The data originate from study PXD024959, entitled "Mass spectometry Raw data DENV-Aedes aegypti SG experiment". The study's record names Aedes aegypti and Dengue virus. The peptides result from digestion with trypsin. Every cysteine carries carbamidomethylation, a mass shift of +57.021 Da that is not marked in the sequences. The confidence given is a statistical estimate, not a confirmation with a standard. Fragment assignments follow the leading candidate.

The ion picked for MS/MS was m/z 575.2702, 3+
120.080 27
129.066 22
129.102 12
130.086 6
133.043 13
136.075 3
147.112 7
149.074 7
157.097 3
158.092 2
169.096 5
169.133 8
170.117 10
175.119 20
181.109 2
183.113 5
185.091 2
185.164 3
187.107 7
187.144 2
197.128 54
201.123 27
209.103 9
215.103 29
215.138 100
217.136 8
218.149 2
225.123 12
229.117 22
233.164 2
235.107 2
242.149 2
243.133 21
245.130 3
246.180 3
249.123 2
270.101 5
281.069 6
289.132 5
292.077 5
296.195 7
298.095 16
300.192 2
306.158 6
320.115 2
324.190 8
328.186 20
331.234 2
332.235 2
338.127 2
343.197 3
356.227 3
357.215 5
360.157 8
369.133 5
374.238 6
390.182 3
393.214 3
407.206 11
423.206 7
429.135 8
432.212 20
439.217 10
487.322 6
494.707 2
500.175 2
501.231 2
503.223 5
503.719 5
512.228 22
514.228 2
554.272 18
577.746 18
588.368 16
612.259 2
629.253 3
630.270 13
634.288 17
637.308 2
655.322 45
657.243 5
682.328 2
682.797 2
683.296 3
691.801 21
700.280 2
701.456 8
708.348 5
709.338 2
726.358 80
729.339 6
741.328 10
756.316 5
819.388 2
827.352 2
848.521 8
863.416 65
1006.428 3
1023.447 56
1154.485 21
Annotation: 215.138 is a2, 726.358 is y6, 863.416 is y7, 1023.447 is y8, 655.322 is y5, 215.103 is internal VD, 201.123 is internal DL-CO, 120.080 is imm F, 512.228 is y8(2+), 229.117 is internal DL, 691.801 is y11(2+), 243.133 is b2, 1154.485 is y9, 328.186 is internal IVD, 432.212 is y7(2+), 175.119 is y1, 577.746 is y9(2+), 554.272 is y4, 634.288 is y10(2+), 298.095 is internal CH, 133.043 is imm C(cam), 225.123 is b2-H2O, 407.206 is y3, 439.217 is b4-H2O, 741.328 is y12(2+), 209.103 is internal HA, 217.136 is internal LM-CO, 360.157 is internal DLM, 324.190 is b3-H2O, 429.135 is internal MCH, 423.206 is y7-H2O(2+), 187.107 is internal VD-CO, 306.158 is y2, 708.348 is y6-H2O, 369.133 is internal CHA, 292.077 is internal MC, 503.719 is y8-NH3(2+), 270.101 is internal CH-CO, 289.132 is y2-NH3, 503.223 is y8-H2O(2+), 390.182 is y3-NH3, 683.296 is y11-H2O(2+) 13C, 1006.428 is y8-NH3, 245.130 is internal LM, 682.797 is y11-H2O(2+), 500.175 is internal MCHA, 158.092 is y1-NH3, 637.308 is y5-H2O, 181.109 is internal HA-CO, 709.338 is y6-NH3, 249.123 is internal TF
Call: EIVDLMCHATFTMR (0.99)
Share of listed intensity explained: 75%; Bonds covered: 12 of 13; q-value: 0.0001; Precursor neutral mass: 1722.789 Da; Order not shown by the fragments: E1-I2